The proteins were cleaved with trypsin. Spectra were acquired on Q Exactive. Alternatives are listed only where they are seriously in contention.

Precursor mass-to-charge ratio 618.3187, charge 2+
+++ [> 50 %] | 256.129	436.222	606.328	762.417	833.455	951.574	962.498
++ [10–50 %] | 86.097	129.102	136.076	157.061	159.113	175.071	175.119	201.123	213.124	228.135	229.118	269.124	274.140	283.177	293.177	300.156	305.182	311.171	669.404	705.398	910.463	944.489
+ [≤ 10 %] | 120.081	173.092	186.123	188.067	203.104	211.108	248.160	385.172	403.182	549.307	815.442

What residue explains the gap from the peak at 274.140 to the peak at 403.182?
The step is 129.042; glutamate (E) has residue mass 129.043 and matches it.

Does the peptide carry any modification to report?
No modifications to list.

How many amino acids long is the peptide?
Peptide length = 13 residues.

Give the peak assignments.
y2 at 248.160, y3 at 305.182, y4 at 436.222, y5 at 549.307, y6 at 606.328, y7 at 705.398, y8 at 762.417, y9 at 833.455, y10 at 962.498, b2 at 175.071, b3 at 274.140, b4 at 403.182, y1-H2O at 129.102, y9-H2O at 815.442, y10-H2O at 944.489, b2-H2O at 157.061, b3-H2O at 256.129, b4-H2O at 385.172, internal VE-CO at 201.123, internal VE-H2O at 211.108, internal AGV at 228.135, internal VE at 229.118, internal VEA at 300.156, immonium L/I at 86.097

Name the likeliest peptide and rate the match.
  SSVEAGVGLMGTK (confidence 0.99)